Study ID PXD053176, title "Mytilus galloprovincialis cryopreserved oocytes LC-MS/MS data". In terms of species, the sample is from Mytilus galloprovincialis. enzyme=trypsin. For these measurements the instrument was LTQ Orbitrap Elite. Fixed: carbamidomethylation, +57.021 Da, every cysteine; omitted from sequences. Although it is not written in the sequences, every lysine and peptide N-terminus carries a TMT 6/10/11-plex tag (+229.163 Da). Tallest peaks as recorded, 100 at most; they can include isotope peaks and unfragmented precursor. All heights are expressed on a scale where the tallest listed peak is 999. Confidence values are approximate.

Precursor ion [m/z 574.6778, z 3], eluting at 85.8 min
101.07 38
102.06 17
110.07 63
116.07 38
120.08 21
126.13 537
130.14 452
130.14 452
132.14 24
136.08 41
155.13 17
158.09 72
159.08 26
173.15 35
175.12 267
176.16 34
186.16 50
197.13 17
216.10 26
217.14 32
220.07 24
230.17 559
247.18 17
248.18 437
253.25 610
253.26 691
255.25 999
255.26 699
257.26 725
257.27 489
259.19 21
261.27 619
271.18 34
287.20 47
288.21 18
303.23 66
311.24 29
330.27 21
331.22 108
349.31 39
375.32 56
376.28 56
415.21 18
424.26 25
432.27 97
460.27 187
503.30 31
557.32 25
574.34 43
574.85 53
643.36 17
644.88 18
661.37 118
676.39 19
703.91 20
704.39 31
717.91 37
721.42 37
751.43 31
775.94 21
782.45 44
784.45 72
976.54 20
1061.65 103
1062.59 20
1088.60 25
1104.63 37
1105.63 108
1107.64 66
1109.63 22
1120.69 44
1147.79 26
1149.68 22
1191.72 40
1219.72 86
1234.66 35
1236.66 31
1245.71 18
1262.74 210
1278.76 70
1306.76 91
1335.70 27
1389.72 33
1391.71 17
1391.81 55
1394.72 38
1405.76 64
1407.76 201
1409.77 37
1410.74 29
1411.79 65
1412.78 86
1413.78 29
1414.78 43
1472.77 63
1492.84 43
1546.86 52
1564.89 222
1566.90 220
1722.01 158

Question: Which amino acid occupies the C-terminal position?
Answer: Arginine, i.e. R.

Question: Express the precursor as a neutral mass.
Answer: Neutral mass: 1721.012 Da; formula: (m/z − 1.00728) × 3.

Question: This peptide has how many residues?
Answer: Number of residues: 11.

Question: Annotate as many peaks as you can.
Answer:
ion	m/z
y1	175.12
y2	288.21
y4	503.30
y6	661.37
y10	1391.81
b1	331.22
b2	460.27
b3	557.32
b4	704.39
b5	1061.65
b7	1219.72
b8	1306.76
b9++	717.91
y1-NH3	158.09
y2-NH3	271.18
y6-H2O	643.36
b8-H2O++	644.88
a1	303.23
a2	432.27
a4	676.39
a7	1191.72
a8	1278.76
precursor	1722.01
Q immonium	101.07
E immonium	102.06
F immonium	120.08
whole tag	230.17
tag reporter	126.13
tag reporter	130.14
tag reporter	130.14

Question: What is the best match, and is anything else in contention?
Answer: {"TEPFKSASQIR": "highly likely"}